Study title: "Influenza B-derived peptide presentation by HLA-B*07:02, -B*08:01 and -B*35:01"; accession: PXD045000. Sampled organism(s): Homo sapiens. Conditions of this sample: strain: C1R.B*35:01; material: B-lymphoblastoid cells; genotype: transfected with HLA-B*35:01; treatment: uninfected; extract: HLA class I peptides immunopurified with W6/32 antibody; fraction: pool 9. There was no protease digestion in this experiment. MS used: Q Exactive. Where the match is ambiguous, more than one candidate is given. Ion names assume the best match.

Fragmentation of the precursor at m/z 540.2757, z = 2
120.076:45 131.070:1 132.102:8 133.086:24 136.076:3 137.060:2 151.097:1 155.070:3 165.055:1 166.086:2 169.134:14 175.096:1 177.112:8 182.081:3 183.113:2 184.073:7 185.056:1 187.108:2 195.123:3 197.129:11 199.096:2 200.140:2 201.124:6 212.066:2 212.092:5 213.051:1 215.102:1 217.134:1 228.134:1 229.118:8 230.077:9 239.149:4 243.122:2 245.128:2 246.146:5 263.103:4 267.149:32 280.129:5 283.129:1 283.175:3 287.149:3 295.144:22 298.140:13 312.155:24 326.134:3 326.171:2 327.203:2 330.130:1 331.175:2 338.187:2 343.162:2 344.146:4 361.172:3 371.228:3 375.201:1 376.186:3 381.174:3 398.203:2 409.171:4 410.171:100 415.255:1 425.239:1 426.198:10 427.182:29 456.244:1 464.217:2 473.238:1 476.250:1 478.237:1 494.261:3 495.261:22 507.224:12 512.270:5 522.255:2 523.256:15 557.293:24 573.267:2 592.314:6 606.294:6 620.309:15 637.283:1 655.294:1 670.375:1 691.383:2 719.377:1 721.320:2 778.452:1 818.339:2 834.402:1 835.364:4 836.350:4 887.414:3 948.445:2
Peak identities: y1 at 132.102, y2 at 246.146, y3 at 361.172, y5 at 557.293, y6 at 670.375, b2 at 295.144, b3 at 410.171, b4 at 523.256, b5 at 620.309, b6 at 719.377, b7 at 834.402, b8 at 948.445, y2-H2O at 228.134, y2-NH3 at 229.118, y3-H2O at 343.162, y3-NH3 at 344.146, a2 at 267.149, a4 at 495.261, a5 at 592.314, a6 at 691.383, int PVD at 312.155, int DIP at 326.171, int FDI at 376.186, int DIPV at 425.239, int PVDN at 426.198, int FDIP at 473.238
Top hit: FFDIPVDNL 99%
Calculated monoisotopic mass: 1078.5335 Da | Share of listed intensity explained: 51%